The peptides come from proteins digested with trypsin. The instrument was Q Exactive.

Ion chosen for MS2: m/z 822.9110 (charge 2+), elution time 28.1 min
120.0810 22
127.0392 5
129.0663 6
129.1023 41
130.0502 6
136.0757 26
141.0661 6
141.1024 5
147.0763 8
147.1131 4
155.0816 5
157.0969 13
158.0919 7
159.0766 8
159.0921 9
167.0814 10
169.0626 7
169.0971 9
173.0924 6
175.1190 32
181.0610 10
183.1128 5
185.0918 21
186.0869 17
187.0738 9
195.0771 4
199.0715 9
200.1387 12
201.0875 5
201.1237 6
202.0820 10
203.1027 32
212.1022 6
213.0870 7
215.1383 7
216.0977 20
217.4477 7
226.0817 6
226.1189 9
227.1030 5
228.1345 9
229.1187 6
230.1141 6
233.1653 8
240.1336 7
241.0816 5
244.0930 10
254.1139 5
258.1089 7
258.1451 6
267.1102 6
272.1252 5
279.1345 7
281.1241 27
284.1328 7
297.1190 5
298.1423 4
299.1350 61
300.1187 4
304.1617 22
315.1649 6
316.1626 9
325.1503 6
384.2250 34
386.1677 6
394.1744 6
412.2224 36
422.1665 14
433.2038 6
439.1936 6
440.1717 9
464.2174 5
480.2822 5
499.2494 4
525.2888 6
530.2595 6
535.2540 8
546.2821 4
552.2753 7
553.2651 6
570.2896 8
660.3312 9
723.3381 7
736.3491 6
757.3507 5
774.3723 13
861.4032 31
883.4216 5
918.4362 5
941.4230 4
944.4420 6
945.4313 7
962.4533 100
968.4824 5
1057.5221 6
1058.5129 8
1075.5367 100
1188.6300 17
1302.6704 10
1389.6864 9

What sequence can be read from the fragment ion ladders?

The neutral mass calculated from the precursor m/z 822.9110 and charge 2+ is 1643.807 Da.

Series: y; read from: C-terminus; start: water plus a proton (19.018):
y1 175.1190: +156.1012 = R
y2 304.1617: +129.0427 = E
y3 433.2038: +129.0421 = E
y4 546.2821: +113.0783 = L/I
y5 660.3312: +114.0491 = N
y6 774.3723: +114.0411 = N
y7 861.4032: +87.0309 = S
y8 962.4533: +101.0501 = T
y9 1075.5367: +113.0834 = L/I
y10 1188.6300: +113.0933 = L/I
y11 1302.6704: +114.0404 = N
y12 1389.6864: +87.0160 = S
Intact peptide (MH+) less the final y ion: 255.13 = a gap that this step does not resolve

b ladder (N-terminus first), start = proton (1.007):
b2 159.0766: +158.0693 = a gap that may be A + S, or G + T (this step gives no order)
b? 570.2896: +411.2130 = a gap that this step does not resolve

Between the cleavages of b 159.0766 and y 1389.6864, by the precursor mass: 97.06 = P

These steps get as far as {158.0693}PSNLLTSNNLEER, leaving the gaps open. Leu and Ile weigh the same, so both are written L.

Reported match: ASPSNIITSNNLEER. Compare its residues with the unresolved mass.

- AS: calculated 158.069, observed 158.0693
Calculated mass 1643.811 Da; observed 1643.807 Da.

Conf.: very strong, 99%
Ion assignments: 1075.5367 y_9, 962.4533 y_8, 299.1350 int. PSN, 412.2224 int. PSNI, 175.1190 y_1, 861.4032 y_7, 281.1241 int. PSN-H2O, 304.1617 y_2, 1188.6300 y_10, 774.3723 y_6, 1302.6704 y_11, 228.1345 a_3, 1389.6864 y_12, 660.3312 y_5, 1058.5129 y_9-NH3, 570.2896 b_6, 159.0766 b_2, 552.2753 b_6-H2O, 945.4313 y_8-NH3, 158.0919 y_1-NH3, 1057.5221 y_9-H2O, 315.1649 int. SNI, 439.1936 b_5-H2O, 325.1503 b_4-H2O, 141.0661 b_2-H2O, 944.4420 y_8-H2O, 433.2038 y_3, 386.1677 int. SPSN, 553.2651 b_6-NH3, 254.1139 int. SPS-H2O, 272.1252 int. SPS, 757.3507 y_6-NH3, 546.2821 y_4